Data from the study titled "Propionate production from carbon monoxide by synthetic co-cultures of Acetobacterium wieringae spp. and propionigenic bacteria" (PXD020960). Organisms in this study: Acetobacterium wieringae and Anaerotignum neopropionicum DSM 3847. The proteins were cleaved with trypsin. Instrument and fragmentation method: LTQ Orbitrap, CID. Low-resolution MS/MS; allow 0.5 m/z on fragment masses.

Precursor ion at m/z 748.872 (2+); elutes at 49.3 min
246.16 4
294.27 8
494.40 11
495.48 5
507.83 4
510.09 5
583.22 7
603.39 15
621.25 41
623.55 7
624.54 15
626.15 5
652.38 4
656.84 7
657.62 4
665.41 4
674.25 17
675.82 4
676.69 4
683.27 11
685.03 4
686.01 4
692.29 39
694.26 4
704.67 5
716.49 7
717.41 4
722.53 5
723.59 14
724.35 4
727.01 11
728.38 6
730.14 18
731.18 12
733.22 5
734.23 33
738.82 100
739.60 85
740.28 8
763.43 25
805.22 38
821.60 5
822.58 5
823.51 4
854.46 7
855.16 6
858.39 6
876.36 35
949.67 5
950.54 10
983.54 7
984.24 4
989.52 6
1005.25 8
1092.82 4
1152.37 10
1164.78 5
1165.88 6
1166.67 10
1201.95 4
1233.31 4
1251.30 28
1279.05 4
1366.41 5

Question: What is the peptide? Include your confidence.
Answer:
1) GYDTALAAIEM[+15.9949]VNL 99%

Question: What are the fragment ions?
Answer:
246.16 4 y2
294.27 8 ?
494.40 11 ?
495.48 5 ?
507.83 4 ?
510.09 5 ?
583.22 7 ?
603.39 15 b6-H2O or y5-H2O
621.25 41 y5 or b6
623.55 7 ?
624.54 15 ?
626.15 5 ?
652.38 4 ?
656.84 7 ?
657.62 4 ?
665.41 4 ?
674.25 17 b7-H2O
675.82 4 ?
676.69 4 ?
683.27 11 ?
685.03 4 ?
686.01 4 ?
692.29 39 b7
694.26 4 ?
704.67 5 ?
716.49 7 ?
717.41 4 ?
722.53 5 ?
723.59 14 ?
724.35 4 ?
727.01 11 ?
728.38 6 ?
730.14 18 ?
731.18 12 ?
733.22 5 ?
734.23 33 y6
738.82 100 ?
739.60 85 ?
740.28 8 ?
763.43 25 b8
805.22 38 y7
821.60 5 ?
822.58 5 ?
823.51 4 ?
854.46 7 ?
855.16 6 ?
858.39 6 ?
876.36 35 y8
949.67 5 ?
950.54 10 ?
983.54 7 ?
984.24 4 ?
989.52 6 y9
1005.25 8 b10
1092.82 4 ?
1152.37 10 b11
1164.78 5 ?
1165.88 6 ?
1166.67 10 ?
1201.95 4 ?
1233.31 4 ?
1251.30 28 b12
1279.05 4 ?
1366.41 5 ?

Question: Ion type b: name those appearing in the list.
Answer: b7, b8, b10, b11 and b12.